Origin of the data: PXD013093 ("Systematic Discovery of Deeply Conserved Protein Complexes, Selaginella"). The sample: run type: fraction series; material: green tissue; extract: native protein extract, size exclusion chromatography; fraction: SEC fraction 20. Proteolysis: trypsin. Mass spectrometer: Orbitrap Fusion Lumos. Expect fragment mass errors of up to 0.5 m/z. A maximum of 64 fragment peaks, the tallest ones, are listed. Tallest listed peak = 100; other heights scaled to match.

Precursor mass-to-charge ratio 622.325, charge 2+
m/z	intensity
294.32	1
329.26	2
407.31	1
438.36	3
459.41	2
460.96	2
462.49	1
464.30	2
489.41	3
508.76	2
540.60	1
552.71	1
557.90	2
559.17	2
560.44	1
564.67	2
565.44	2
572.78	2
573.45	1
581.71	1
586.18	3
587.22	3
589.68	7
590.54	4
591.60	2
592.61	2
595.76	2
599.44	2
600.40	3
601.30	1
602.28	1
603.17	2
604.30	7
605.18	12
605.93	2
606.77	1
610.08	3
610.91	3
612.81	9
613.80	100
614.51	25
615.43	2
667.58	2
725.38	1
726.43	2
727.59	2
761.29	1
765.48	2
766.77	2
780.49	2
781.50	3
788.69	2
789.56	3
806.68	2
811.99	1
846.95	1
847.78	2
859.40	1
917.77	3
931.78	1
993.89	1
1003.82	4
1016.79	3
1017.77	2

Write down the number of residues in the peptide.
Its length is 10 residues.

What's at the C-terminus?
K (lysine).

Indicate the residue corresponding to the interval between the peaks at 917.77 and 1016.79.
It works out to 99.02, which fits valine (V) (residue mass 99.07).

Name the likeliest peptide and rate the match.
QVVHINDYQK (99%)

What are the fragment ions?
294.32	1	unassigned
329.26	2	unassigned
407.31	1	unassigned
438.36	3	y3
459.41	2	unassigned
460.96	2	unassigned
462.49	1	unassigned
464.30	2	b4
489.41	3	unassigned
508.76	2	unassigned
540.60	1	unassigned
552.71	1	unassigned
557.90	2	unassigned
559.17	2	unassigned
560.44	1	unassigned
564.67	2	unassigned
565.44	2	unassigned
572.78	2	unassigned
573.45	1	unassigned
581.71	1	unassigned
586.18	3	unassigned
587.22	3	unassigned
589.68	7	unassigned
590.54	4	unassigned
591.60	2	unassigned
592.61	2	unassigned
595.76	2	unassigned
599.44	2	unassigned
600.40	3	unassigned
601.30	1	unassigned
602.28	1	unassigned
603.17	2	unassigned
604.30	7	unassigned
605.18	12	unassigned
605.93	2	unassigned
606.77	1	unassigned
610.08	3	unassigned
610.91	3	unassigned
612.81	9	unassigned
613.80	100	prec-H2O++
614.51	25	unassigned
615.43	2	unassigned
667.58	2	y5
725.38	1	unassigned
726.43	2	unassigned
727.59	2	unassigned
761.29	1	unassigned
765.48	2	unassigned
766.77	2	unassigned
780.49	2	y6
781.50	3	unassigned
788.69	2	b7-H2O
789.56	3	b7-NH3
806.68	2	b7
811.99	1	unassigned
846.95	1	unassigned
847.78	2	unassigned
859.40	1	unassigned
917.77	3	y7
931.78	1	unassigned
993.89	1	unassigned
1003.82	4	unassigned
1016.79	3	y8
1017.77	2	y8 iso1

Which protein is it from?
UDP-glucose 6-dehydrogenase (SELMODRAFT_172186, D8R4C3), residues 298 to 307.